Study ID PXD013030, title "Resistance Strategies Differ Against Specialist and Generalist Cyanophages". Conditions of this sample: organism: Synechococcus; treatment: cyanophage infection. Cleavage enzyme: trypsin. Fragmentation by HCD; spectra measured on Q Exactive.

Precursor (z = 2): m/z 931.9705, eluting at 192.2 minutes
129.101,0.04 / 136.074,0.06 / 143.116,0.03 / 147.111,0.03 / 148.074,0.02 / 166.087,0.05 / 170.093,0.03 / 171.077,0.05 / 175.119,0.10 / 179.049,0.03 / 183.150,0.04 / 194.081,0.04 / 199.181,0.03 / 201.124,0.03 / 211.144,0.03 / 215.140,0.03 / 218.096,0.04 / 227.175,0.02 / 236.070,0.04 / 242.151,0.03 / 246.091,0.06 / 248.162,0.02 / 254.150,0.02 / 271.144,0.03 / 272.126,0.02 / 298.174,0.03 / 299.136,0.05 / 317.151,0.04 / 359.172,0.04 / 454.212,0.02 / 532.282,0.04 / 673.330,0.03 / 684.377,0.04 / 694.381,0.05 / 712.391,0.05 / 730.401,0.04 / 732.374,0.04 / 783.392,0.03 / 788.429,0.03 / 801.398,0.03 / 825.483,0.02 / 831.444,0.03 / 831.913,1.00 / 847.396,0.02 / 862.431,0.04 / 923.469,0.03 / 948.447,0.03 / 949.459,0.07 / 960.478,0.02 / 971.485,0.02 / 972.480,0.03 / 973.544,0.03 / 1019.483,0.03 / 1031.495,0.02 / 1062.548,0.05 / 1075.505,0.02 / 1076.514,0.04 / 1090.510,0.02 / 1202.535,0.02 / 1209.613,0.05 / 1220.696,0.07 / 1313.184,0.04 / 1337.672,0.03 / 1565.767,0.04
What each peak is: 175.119 = y1; 201.124 = b2; 298.174 = b3; 454.212 = int. PPMQ; 783.392 = y14^2+; 801.398 = b7; 831.913 = y15^2+; 862.431 = y8; 949.459 = y9; 1062.548 = y10; 1209.613 = y11; 1337.672 = y12; 1565.767 = y14
Rank 1: LSPPMQFLSGSVEESVR, 0.99
Formula: C81H131N21O27S
Calculated monoisotopic mass: 1861.9244 Da
Error: +1.1 ppm
Intensity explained: 47%
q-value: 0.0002
Observed mass: 1861.926 Da
Residues the ladder does not order: L1-S2, P4-M5, G10-V16